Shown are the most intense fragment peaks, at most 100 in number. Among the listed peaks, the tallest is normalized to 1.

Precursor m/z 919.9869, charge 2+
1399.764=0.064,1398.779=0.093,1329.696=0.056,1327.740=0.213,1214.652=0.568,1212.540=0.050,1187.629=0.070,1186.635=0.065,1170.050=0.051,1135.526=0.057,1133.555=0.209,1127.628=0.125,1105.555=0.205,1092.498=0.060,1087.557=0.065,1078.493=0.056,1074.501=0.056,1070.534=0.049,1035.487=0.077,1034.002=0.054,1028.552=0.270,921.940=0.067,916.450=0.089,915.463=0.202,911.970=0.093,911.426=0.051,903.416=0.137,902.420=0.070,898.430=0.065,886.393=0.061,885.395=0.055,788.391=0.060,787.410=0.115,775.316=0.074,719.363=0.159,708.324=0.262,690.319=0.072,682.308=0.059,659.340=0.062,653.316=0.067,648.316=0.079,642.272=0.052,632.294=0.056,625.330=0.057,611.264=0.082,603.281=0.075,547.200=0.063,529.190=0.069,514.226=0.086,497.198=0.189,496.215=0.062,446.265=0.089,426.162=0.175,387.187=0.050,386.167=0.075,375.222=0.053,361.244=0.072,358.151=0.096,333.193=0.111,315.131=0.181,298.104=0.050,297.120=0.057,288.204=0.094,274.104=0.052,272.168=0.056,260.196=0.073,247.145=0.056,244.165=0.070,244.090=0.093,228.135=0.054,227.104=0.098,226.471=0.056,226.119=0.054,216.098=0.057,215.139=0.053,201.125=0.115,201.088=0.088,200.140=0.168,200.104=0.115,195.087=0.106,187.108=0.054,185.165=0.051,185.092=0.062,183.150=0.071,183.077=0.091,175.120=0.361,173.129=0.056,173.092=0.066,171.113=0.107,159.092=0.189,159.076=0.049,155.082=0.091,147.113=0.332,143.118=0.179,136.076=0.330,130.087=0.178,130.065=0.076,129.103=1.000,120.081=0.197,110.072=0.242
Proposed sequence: KYDFVVQNDGNVVTLK (90%)
Chemical formula: C83H131N21O26 | Calculated monoisotopic mass: 1837.9574 Da | Error: +1.0 ppm | Intensity explained: 22% | Bonds covered: 5 of 15 | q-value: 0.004 | Precursor neutral mass: 1837.959 Da | Order not fixed by the main ion series: K1-V5, Q7-V13
Fragment ions:
120.081 immonium F
129.103 y1-H2O
130.087 y1-NH3
136.076 immonium Y
147.113 y1
260.196 y2
361.244 y3
632.294 b11-NH3++
1070.534 y10-NH3
1087.557 y10
1092.498 b9-NH3
1186.635 y11
1187.629 y11 iso1

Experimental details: Proteolysis: trypsin. Fragmentation by HCD.